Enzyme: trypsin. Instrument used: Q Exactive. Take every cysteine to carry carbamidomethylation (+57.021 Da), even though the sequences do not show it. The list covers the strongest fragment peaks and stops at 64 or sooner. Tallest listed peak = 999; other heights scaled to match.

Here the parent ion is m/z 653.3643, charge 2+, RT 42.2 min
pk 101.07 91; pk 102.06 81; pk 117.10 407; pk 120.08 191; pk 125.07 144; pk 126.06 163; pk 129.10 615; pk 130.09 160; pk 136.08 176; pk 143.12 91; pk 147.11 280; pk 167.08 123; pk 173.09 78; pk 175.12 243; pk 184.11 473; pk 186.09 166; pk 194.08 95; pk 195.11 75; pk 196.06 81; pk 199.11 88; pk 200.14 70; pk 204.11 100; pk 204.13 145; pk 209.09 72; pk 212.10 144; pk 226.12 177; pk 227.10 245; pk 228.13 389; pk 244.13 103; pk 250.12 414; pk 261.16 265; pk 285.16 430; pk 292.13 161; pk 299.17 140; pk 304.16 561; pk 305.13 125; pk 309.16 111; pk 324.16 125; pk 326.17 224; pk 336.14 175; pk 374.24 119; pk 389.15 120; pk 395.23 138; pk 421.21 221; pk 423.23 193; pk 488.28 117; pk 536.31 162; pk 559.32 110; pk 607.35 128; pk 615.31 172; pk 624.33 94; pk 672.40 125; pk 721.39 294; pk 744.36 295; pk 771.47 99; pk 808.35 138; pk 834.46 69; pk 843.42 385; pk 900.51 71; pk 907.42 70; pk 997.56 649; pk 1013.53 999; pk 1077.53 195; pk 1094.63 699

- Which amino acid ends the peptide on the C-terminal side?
  K = lysine.

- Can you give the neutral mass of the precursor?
  Computed: 1304.714 Da. Method: (m/z − 1.00728) × 2.

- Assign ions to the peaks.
  102.06 (imm. E) | 129.10 (y1-H2O) | 130.09 (y1-NH3) | 147.11 (y1) | 184.11 (a2) | 212.10 (b2) | 244.13 (y2-NH3) | 261.16 (y2) | 292.13 (b3-NH3) | 299.17 (int(LAN)) | 309.16 (b3) | 324.16 (int(PPE)) | 326.17 (int(PEV)) | 374.24 (y3) | 421.21 (int(PPPE)) | 423.23 (int(PPEV)) | 488.28 (y4) | 536.31 (int(PPEVL)) | 559.32 (y5) | 624.33 (int(PEVLAN)) | 672.40 (y6) | 771.47 (y7) | 900.51 (y8) | 997.56 (y9) | 1094.63 (y10)

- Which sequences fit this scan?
  NPPPEVLANINK
Match confidence: almost certain
Lower-ranked matches: n/a

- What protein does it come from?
  ABC transmembrane type-1 domain-containing protein (HMPREF9195_01267, A0AA87NQT2, Treponema medium), residues 40 to 51.

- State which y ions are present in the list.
  y1, y2, y3, y4, y5, y6, y7, y8, y9 and y10.

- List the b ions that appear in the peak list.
  b2 and b3.

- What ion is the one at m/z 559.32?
  Peak at m/z 559.32, assigned y5: the last 5 residues (ANINK), charge 1+.